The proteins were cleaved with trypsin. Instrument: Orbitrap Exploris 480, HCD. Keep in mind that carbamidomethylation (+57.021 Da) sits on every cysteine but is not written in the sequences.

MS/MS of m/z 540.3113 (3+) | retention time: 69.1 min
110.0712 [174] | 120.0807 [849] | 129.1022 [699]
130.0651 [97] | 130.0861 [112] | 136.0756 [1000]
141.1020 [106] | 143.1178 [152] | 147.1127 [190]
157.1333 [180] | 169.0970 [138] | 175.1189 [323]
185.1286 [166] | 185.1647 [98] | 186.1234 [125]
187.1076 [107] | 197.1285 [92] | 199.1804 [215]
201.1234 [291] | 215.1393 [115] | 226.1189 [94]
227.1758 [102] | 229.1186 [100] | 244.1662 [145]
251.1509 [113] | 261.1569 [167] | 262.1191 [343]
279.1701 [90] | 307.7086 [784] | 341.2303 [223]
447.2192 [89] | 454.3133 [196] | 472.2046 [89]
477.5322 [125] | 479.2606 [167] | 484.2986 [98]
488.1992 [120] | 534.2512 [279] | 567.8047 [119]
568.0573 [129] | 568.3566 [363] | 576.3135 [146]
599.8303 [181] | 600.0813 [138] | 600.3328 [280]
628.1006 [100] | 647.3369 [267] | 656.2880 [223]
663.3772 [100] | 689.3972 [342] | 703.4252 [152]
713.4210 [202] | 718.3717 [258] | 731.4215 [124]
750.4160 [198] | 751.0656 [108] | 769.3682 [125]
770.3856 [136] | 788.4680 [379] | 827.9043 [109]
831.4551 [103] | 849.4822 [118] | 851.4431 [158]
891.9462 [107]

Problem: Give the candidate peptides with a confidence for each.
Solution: IHLDPLVLALSADNK
Assignment confidence: confident, 99%

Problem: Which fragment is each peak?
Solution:
147.11 → y1
261.16 → y2
447.22 → y4
534.25 → y5
647.34 → y6
718.37 → y7
831.46 → y8
251.15 → b2
479.26 → b4
576.31 → b5
689.40 → b6
788.47 → b7
129.10 → y1-H2O
130.09 → y1-NH3
110.07 → imm. H
Likely also present: SGDLDPAIVSFIQQK, 3+, precursor 539.95. Ions: b5 488.20, b7 656.29, y5 663.38, y6 750.42, b8 769.37, y7 849.48